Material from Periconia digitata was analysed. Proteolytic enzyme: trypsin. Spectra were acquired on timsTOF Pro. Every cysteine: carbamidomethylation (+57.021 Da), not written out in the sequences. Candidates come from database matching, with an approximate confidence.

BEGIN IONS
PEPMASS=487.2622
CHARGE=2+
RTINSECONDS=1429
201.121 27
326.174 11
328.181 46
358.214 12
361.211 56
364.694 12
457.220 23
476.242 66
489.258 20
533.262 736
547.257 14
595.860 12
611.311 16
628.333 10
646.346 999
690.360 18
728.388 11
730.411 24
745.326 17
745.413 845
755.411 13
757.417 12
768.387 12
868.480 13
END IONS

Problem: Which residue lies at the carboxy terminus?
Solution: Arginine (R)

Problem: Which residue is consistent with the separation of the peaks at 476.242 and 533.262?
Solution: Measured gap 57.020 versus residue mass 57.021: a match to glycine (G).

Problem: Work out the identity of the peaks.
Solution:
201.121: a2
328.181: b3
364.694: y7-17^2
476.242: y4
533.262: y5
628.333: y6-18
646.346: y6
728.388: y7-17
745.413: y7

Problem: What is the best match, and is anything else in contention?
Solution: DIVLGDSVR
Chance of being right: 0.99

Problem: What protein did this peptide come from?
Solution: Short chain dehydrogenase (PDIGIT_LOCUS2710, A0A9W4U8N1), residues 201 to 209.